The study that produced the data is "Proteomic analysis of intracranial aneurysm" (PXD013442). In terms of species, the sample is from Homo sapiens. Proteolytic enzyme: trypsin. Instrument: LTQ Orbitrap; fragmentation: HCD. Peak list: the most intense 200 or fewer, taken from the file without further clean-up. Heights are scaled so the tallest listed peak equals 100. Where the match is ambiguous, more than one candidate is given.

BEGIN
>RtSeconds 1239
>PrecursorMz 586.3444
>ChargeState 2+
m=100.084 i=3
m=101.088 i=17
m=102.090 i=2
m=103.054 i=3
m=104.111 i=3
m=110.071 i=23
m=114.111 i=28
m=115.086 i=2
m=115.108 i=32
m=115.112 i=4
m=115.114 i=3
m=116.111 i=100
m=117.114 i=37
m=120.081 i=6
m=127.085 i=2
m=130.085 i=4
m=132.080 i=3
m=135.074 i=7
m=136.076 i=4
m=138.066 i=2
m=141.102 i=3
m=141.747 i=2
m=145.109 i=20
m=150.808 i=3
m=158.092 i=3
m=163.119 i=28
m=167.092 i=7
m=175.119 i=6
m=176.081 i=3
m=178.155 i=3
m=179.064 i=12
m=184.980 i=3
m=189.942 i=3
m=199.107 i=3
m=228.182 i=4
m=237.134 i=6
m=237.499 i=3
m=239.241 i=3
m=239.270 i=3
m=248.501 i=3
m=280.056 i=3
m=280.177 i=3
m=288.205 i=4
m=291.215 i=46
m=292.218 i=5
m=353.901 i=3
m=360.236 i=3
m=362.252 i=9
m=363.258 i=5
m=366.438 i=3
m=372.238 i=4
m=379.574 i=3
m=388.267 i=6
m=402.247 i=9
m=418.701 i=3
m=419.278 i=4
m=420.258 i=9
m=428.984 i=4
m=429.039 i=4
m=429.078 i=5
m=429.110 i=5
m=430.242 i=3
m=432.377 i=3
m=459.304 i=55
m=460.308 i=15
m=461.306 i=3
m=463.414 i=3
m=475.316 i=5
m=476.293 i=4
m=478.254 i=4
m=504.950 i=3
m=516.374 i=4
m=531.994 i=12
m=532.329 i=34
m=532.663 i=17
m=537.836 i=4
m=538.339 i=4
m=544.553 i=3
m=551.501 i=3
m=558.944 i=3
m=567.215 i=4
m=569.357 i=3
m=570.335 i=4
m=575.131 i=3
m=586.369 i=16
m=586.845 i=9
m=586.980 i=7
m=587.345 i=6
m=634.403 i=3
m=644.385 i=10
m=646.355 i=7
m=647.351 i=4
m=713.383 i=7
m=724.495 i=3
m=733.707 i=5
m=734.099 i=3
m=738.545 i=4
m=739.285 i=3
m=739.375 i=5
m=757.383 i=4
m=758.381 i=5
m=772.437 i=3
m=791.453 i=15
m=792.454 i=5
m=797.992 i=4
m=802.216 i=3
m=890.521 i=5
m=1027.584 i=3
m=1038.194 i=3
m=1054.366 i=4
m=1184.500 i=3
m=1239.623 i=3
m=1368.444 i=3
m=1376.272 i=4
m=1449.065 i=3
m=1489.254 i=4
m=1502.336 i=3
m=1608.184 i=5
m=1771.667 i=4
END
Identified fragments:
291.215	y1
362.252	y2
459.304	y3
644.385	y5
791.453	y6
890.521	y7
713.383	b5
569.357	y4-H2O
570.335	y4-NH3
110.071	imm. H
120.081	imm. F
145.109	tag ion
114.111	reporter
115.108	reporter
115.112	reporter
115.114	reporter
116.111	reporter
117.114	reporter
292.218	y1 isotope
460.308	y3 isotope
792.454	y6 isotope
Possible peptides: {"[+144.1021]-HVFGQPAK[+144.1021]": "firm"}
Modified residues: an iTRAQ 4-plex tag on the N-terminus and an iTRAQ 4-plex tag on K8 | Elemental formula: C49[13C]6H86N14[15N]2O12 | Monoisotopic mass: 1170.6753 Da | Bonds covered: 6 of 7 | Species: Homo sapiens | Order taken from the database: G4-Q5